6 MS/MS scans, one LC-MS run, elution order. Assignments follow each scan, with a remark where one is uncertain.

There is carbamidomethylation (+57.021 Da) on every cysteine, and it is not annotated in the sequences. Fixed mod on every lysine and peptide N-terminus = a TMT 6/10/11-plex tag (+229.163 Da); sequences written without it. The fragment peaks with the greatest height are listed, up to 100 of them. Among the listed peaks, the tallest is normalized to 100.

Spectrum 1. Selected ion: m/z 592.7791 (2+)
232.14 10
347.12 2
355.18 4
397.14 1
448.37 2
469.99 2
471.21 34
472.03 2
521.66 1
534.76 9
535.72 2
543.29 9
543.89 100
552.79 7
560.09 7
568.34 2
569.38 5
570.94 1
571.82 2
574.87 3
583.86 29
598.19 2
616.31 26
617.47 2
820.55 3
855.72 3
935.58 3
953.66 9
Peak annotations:
y2	232.14
y4	448.37
y6	616.31
b3	569.38
b7	953.66
y6-H2O	598.19
b3-H3PO4	471.21
b4-H3PO4	568.34
b6-H2O	820.55
b7-H3PO4	855.72
b7-H2O	935.58
p-H3PO4^2	543.89
p-H2O^2	583.86
b3-H3PO4 isotope	472.03
y6 isotope	617.47
Match: SAT(+79.97)PATDGR
How sure: fair, 65%
Alternative assignments: S(+79.97)ATPATDGR [speculative, 35%]

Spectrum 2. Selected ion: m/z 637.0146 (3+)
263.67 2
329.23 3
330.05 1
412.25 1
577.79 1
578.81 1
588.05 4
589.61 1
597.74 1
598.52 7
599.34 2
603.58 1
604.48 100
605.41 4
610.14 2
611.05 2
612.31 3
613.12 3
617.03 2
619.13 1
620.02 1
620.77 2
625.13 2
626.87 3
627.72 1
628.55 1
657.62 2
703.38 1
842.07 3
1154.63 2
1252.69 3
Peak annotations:
y8	1252.69
y8^2	626.87
b3^2	329.23
y8-H3PO4	1154.63
p-H3PO4^3	604.48
Match: RRDPS(+79.97)LEEIQK
How sure: good, 90%

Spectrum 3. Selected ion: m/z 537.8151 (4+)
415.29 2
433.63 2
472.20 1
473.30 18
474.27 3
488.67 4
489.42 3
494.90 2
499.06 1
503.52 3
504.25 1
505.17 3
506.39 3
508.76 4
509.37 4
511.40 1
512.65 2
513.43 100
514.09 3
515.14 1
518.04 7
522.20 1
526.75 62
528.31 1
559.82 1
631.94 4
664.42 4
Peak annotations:
y2	473.30
b10-H3PO4^3	526.75
p-H3PO4^4	513.43
y2 isotope	474.27
Match: EIKPSERPLS(+79.97)PK
How sure: fair, 75%
Alternative assignments: EIKPS(+79.97)ERPLSPK [speculative, 15%]

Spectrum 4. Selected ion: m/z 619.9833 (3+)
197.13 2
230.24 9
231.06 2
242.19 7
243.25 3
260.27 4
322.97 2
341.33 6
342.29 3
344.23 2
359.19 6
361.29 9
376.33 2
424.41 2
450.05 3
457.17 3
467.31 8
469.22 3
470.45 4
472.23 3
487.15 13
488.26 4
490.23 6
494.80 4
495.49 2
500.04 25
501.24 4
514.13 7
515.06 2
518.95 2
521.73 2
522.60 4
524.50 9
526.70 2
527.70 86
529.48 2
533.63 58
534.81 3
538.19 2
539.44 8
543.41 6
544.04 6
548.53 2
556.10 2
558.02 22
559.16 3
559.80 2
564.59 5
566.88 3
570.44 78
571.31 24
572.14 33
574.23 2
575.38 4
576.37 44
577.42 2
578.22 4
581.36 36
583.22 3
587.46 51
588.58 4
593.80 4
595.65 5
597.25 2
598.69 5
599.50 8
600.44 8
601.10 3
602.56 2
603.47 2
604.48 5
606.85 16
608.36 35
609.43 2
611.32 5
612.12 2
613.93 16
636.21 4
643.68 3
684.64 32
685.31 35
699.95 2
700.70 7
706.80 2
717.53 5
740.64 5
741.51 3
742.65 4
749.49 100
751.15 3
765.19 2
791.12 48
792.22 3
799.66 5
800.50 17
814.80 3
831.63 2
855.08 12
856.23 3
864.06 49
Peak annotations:
y2	260.27
y3	361.29
y4	490.23
b8^2	685.31
b9^2	749.49
b11^2	864.06
y5-H2O	600.44
b7-H3PO4^2	572.14
b10-H3PO4^2	751.15
b10-H2O^2	791.12
b11-H2O^2	855.08
p-H3PO4^3	587.46
p-H2O^3	613.93
Match: SGS(+79.97)KENVQETQI
How sure: tentative, 60%
Alternative assignments: S(+79.97)GSKENVQETQI [speculative, 35%]

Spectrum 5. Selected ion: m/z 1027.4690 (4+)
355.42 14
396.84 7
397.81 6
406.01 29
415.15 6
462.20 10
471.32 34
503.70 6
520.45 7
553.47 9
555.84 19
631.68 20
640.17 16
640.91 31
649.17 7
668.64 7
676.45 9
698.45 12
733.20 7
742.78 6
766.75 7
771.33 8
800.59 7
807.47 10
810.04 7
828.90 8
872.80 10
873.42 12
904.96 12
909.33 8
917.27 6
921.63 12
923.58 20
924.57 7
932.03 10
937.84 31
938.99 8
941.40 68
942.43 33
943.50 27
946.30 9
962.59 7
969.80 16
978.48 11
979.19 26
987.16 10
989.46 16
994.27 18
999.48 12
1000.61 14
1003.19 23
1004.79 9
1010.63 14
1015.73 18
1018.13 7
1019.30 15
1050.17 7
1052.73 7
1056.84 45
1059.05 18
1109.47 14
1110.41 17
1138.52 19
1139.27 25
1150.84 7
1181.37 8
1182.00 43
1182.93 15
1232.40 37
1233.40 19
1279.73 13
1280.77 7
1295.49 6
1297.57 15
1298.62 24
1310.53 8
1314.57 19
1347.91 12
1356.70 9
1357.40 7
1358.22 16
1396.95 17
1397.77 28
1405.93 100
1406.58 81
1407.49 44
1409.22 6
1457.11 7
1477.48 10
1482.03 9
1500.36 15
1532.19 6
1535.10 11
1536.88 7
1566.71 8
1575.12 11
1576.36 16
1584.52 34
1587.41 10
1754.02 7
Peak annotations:
y9^2	503.70
y18^2	1015.73
y19^2	1059.05
y22^2	1181.37
y23^2	1232.40
y26^2	1405.93
y26^3	937.84
b3	553.47
b4	640.17
b7	941.40
b7^2	471.32
b11	1297.57
y9-NH3	989.46
b11-H2O	1279.73
b18-H2O^2	987.16
y20^2 or b9	1109.47
y26-H3PO4^2 or b25-H2O^2	1356.70
y29^2 or y30-H3PO4^2	1535.10
p-H3PO4^4	1003.19
b7 isotope	942.43
b11-H2O isotope	1280.77
Match: GEHSSTLPASTPSYTSGTSPTSLS(+79.97)SLEEDSDSSPSRR
How sure: tentative, 40%
Alternative assignments: GEHSSTLPASTPSYTSGTSPTSLSS(+79.97)LEEDSDSSPSRR [speculative, 25%]; GEHSSTLPASTPSYTSGTSPTSLSSLEEDSDSS(+79.97)PSRR [speculative, 10%]; GEHSSTLPASTPSYTSGTSPTS(+79.97)LSSLEEDSDSSPSRR [speculative, 5%]; none of these [speculative, 20%]

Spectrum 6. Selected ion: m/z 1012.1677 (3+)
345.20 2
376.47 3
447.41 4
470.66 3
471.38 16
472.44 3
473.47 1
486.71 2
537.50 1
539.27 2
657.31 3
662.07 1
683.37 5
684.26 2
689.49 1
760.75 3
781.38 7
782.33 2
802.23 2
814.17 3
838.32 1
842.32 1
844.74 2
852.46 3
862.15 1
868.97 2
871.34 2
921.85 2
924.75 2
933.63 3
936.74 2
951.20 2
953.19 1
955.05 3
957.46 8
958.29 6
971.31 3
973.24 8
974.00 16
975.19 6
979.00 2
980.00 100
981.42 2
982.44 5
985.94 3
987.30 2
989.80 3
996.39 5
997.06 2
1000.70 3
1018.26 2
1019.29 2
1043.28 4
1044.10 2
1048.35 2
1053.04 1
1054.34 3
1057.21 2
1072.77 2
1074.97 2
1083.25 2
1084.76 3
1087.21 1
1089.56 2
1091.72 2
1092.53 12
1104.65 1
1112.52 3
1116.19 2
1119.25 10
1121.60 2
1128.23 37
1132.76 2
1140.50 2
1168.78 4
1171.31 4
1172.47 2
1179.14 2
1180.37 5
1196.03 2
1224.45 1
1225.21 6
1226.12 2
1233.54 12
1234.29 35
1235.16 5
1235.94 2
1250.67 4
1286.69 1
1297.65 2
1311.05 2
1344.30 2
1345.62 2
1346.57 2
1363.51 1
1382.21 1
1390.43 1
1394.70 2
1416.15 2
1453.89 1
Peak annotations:
y1	376.47
y12^2	957.46
y15^2	1092.53
y18^2	1233.54
b1	345.20
b5	781.38
b6	852.46
b3-H3PO4	471.38
b5-H3PO4	683.37
b17-H3PO4^2	1091.72
p-H3PO4^3	980.00
b3-H3PO4 isotope	472.44
b5-H3PO4 isotope	684.26
b5 isotope	782.33
Match: DGS(+79.97)PDAPATPEKEEVAFSEYK
How sure: firm, 98%

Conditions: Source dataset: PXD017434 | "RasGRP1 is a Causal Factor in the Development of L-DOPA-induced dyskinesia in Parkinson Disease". The sample originates from Mus musculus. Cleaved with trypsin. Mass spectrometer Orbitrap Fusion, fragmentation CID. Low-resolution MS/MS; allow 0.5 m/z on fragment masses.